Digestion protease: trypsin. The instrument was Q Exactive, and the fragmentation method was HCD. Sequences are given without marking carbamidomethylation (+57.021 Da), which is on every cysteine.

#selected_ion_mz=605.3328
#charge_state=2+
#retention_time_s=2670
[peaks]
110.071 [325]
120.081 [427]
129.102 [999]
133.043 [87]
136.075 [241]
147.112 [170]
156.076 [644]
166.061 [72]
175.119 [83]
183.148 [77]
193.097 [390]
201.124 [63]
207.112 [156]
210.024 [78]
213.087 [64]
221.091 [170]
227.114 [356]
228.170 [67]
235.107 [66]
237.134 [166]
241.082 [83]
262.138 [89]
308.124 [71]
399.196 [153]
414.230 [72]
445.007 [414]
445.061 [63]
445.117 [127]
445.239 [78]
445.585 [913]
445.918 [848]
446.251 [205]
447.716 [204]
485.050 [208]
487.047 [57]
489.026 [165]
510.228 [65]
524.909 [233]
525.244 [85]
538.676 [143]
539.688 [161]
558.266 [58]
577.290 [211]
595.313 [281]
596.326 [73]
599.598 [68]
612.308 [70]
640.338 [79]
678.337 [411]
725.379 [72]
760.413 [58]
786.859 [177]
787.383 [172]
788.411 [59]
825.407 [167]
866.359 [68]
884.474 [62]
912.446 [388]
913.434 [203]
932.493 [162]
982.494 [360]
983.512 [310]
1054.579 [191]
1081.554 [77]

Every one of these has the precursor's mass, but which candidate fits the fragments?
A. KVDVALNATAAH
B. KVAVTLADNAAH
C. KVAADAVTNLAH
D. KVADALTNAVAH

Answer: D
How many b and y ions does each candidate match? 7 for A, 6 for B, 6 for C and 9 for D.

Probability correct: 99%
Marked peaks:
156.076  y1
227.114  y2
612.308  y6
982.494  y10
1081.554  y11
228.170  b2
414.230  b4
884.474  b9
1054.579  b11
447.716  y9-NH3++
596.326  prec-H2O++
110.071  imm. H